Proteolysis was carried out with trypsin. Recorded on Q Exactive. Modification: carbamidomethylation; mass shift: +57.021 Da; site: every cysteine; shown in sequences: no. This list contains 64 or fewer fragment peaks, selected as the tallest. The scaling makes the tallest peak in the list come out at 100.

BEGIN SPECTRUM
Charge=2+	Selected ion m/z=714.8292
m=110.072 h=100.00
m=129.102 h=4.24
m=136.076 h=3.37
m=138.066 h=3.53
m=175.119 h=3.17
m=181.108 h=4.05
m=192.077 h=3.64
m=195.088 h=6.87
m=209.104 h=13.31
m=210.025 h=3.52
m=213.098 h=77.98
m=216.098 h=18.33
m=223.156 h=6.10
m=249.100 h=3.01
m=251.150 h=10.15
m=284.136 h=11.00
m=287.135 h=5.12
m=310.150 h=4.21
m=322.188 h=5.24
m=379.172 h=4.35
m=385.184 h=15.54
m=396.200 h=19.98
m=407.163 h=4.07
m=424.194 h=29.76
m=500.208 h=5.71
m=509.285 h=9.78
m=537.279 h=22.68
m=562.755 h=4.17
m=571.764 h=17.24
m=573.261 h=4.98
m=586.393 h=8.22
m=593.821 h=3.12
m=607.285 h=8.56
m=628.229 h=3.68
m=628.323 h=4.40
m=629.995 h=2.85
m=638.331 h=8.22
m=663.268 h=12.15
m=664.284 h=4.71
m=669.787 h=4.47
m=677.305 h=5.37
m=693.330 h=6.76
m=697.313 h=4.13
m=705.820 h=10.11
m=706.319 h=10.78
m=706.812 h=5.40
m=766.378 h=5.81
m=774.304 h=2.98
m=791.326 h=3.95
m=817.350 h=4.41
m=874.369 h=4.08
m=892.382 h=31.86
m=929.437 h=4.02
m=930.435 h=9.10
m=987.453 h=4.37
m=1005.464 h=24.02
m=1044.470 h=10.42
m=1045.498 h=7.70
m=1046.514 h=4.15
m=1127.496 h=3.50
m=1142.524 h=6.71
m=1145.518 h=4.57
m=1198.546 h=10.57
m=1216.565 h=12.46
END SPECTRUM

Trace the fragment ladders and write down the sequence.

A neutral mass of 1427.644 Da follows from the precursor at m/z 714.8292 with charge 2+.

From the C-terminus, the y series, with water plus one proton (19.018) as its origin:
y2 213.098: +194.080 = a mass that would fit G + H
y3 284.136: +71.038 = A
y4 385.184: +101.048 = T
y5 500.208: +115.024 = D
y6 663.268: +163.060 = Y
y7 791.326: +128.058 = Q
y8 892.382: +101.056 = T
y9 1005.464: +113.082 = L/I
y10 1142.524: +137.060 = H
What remains between the final y ion and the whole peptide (MH+)? 286.13 = a gap (residues unknown)

b series, read from the N-terminus, beginning at a proton (1.007):
b2 216.098: +215.091 = a mass that would fit N + T, or Q + S
b3 287.135: +71.037 = A
b4 424.194: +137.059 = H
b5 537.279: +113.085 = L/I
b6 638.331: +101.052 = T
b7 766.378: +128.047 = Q
b8 929.437: +163.059 = Y
b9 1044.470: +115.033 = D
b10 1145.518: +101.048 = T
b11 1216.565: +71.047 = A
From the last b ion up to MH+ less water: 194.08 = a mass that would fit G + H

Result: [gap 215.091]AHLTQYDTA[gap 194.080], incomplete where a mass is shown. L is written for L/I.

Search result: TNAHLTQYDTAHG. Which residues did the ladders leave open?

- TN: calculated 215.091, observed 215.091
- HG: calculated 194.080, observed 194.080
Its calculated mass is 1427.643 Da, and the precursor gives 1427.644.

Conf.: 99%
Assigned peaks: 110.072 -> H immonium; 136.076 -> Y immonium; 181.108 -> AH-CO internal; 195.088 -> y2-H2O; 209.104 -> AH internal; 213.098 -> y2; 216.098 -> b2; 223.156 -> HL-CO internal; 251.150 -> HL internal; 284.136 -> y3; 287.135 -> b3; 310.150 -> TAH internal; 322.188 -> AHL internal; 385.184 -> y4; 396.200 -> a4; 407.163 -> b4-NH3; 424.194 -> b4; 500.208 -> y5; 509.285 -> a5; 537.279 -> b5; 562.755 -> y10-H2O²⁺; 571.764 -> y10²⁺; 573.261 -> b10²⁺; 607.285 -> y11²⁺; 638.331 -> b6; 663.268 -> y6; 677.305 -> b12²⁺; 705.820 -> p-H2O²⁺; 706.319 -> p-NH3²⁺; 766.378 -> b7; 774.304 -> y7-NH3; 791.326 -> y7; 874.369 -> y8-H2O; 892.382 -> y8; 929.437 -> b8; 987.453 -> y9-H2O; 1005.464 -> y9; 1044.470 -> b9; 1127.496 -> b10-H2O; 1142.524 -> y10; 1145.518 -> b10; 1198.546 -> b11-H2O; 1216.565 -> b11